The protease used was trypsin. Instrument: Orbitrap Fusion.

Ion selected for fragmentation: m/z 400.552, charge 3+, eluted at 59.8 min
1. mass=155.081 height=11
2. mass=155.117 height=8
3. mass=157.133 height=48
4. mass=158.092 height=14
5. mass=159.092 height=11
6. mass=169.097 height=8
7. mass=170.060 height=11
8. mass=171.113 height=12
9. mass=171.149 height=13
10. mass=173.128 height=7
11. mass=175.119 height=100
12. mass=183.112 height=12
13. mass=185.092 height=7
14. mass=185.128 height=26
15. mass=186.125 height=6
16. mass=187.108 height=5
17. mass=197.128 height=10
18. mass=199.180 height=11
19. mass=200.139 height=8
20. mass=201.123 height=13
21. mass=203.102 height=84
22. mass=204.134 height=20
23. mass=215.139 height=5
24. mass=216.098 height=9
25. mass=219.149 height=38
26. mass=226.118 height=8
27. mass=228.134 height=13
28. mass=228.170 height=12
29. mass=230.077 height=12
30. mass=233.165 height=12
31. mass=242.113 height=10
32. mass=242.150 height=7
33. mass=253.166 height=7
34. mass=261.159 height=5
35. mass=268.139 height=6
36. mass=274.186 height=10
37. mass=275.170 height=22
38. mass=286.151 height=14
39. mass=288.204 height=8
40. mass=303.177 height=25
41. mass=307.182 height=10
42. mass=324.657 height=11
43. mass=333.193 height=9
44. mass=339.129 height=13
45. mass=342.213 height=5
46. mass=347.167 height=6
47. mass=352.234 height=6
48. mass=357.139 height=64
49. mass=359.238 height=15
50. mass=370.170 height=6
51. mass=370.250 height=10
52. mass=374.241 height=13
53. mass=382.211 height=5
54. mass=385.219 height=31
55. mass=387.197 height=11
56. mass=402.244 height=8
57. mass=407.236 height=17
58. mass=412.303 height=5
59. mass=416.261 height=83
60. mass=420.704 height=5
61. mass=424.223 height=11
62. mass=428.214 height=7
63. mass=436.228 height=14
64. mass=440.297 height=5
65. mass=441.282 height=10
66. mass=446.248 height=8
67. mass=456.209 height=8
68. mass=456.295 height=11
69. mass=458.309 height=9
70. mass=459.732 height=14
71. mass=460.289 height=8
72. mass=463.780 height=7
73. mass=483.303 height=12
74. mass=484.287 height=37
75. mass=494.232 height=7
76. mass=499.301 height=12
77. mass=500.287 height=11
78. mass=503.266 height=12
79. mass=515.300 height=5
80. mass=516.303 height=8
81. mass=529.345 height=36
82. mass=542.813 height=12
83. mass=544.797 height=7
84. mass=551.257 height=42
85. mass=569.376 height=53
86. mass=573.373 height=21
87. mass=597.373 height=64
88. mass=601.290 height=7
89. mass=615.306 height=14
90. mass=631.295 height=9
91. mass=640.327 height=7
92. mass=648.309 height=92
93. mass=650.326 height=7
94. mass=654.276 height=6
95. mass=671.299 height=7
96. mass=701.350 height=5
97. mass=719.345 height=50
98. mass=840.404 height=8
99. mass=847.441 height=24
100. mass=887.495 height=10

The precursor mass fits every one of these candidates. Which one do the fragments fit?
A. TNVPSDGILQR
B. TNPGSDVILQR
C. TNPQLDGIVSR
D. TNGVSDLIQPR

Final answer: B, TNPGSDVILQR.

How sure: secure
Labelled peaks: 158.092 is y1-17 | 175.119 is y1 | 216.098 is b2 | 286.151 is y2-17 | 303.177 is y2 | 370.170 is b4 | 416.261 is y3 | 529.345 is y4 | 654.276 is b7-17 | 671.299 is b7 | 887.495 is y8
Likely co-fragmented peptide: IAAVKAPGFGDR [z=3] - 185.128 is b2 | 347.167 is y3 | 494.232 is y4 | 551.257 is y5 | 648.309 is y6 | 719.345 is y7 | 847.441 is y8